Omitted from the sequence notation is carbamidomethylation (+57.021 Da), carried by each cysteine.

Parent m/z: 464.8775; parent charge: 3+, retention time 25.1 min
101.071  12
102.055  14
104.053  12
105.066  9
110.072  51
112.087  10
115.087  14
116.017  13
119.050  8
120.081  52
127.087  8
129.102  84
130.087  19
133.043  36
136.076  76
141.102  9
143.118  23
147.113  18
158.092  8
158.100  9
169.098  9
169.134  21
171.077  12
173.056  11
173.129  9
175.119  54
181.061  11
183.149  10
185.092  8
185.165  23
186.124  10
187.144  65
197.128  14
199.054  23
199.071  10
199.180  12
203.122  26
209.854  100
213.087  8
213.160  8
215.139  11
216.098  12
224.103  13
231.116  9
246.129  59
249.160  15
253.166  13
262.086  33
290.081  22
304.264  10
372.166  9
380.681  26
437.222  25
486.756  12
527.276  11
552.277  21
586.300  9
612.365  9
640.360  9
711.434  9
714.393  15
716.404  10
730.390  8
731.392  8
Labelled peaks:
y(1): 175.119
y(3) 2+: 246.129
y(6) 2+: 380.681
y(7) 2+: 437.222
y(8) 2+: 486.756
y(9) 2+: 552.277
b(2): 290.081
y(1)-NH3: 158.092
y(6)-NH3 2+: 372.166
a(1): 133.043
a(2): 262.086
immonium E: 102.055
immonium M: 104.053
immonium R-NH3: 112.087
Peptide candidates: {"CEMVLGPDCRR": "confident"}
Modifications: only the fixed ones
Error: -0.1 ppm
Matched intensity: 26%
Backbone bonds with an ion: 6 of 10
Neutral mass: 1391.611 Da
Stretches of unproven order: C1-E2, G6-D8, C9-R10

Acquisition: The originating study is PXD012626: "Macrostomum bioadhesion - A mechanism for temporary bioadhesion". The material is from Macrostomum lignano. Sample details: strain: DV1. Enzyme used for proteolysis: trypsin. Fragmentation was carried out by HCD, with Q Exactive as the instrument.